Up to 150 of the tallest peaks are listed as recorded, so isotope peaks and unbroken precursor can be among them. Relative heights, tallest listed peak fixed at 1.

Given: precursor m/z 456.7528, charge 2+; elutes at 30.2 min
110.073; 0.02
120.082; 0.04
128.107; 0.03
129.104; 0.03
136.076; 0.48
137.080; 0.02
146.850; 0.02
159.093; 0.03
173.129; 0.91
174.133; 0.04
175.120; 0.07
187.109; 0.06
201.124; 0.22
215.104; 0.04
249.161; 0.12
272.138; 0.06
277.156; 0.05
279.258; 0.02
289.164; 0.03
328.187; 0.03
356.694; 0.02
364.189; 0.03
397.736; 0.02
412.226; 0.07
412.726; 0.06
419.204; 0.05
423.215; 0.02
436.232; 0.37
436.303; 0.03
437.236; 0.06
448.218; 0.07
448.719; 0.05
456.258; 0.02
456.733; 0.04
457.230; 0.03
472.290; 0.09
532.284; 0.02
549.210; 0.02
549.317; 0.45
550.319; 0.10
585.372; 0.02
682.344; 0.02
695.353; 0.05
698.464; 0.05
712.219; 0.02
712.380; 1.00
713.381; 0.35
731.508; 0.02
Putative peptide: SLYLFNR
P(correct): 0.99
Mass error: +5.0 ppm | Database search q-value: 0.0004 | Observed mass: 911.491 Da
Assignments:
y5 712.38
a2 173.13
Y immonium 136.08
y4 549.32
y3 436.23
y5 13C 713.38
b2 201.12
internal-LY-28 249.16
y4 13C 550.32
y1 175.12
y3 13C 437.24
y2-17 272.14
internal-LY 277.16
y5-17 695.35
y3-17 419.20
F immonium 120.08
a2 13C 174.13
b3 364.19
y2 289.16
y5(2+) 356.69
Y immonium 13C 137.08

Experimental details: The analysed material came from Desulfofundulus sp. TPOSR. Conditions of this sample: strain: TPOSR (DSM 110707); genome: GCF_011393055.1; material: cells; treatment: lactate (20 mM) as electron donor; time: mid-exponential phase. The protease here was trypsin. The peptide ions were fragmented by HCD; the mass spectrometer was Orbitrap Exploris 480.